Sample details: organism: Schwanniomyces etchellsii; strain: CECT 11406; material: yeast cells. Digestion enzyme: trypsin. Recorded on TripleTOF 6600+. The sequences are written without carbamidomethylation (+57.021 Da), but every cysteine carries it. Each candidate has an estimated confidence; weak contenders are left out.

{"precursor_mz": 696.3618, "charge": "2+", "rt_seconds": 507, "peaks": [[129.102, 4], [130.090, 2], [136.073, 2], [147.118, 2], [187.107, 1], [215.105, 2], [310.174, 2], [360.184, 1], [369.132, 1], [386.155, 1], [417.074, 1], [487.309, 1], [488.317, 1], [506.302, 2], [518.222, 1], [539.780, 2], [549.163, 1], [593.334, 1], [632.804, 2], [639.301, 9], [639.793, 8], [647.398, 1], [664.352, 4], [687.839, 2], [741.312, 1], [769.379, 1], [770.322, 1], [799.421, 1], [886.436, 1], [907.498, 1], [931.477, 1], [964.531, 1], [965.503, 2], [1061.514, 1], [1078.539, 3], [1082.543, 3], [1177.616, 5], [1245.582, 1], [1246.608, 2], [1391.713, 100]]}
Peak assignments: 129.10 (y1-18) | 136.07 (immonium Y) | 187.11 (a2) | 215.11 (b2) | 310.17 (y2) | 506.30 (y4) | 539.78 (y10^2) | 593.33 (y5) | 687.84 (p-17^2) | 886.44 (b9) | 907.50 (y8) | 1061.51 (y10-17) | 1078.54 (y10) | 1082.54 (b11) | 1177.62 (y11)
Top hit: VDVNGDKASPVYK
Match probability: 99%
Other candidates: none in contention
Precursor mass error: -0.1 ppm
Intensity explained: 19%
Stretches of unproven order: V1-D2, N4-G5, D6-A8, P10-V11, Y12-K13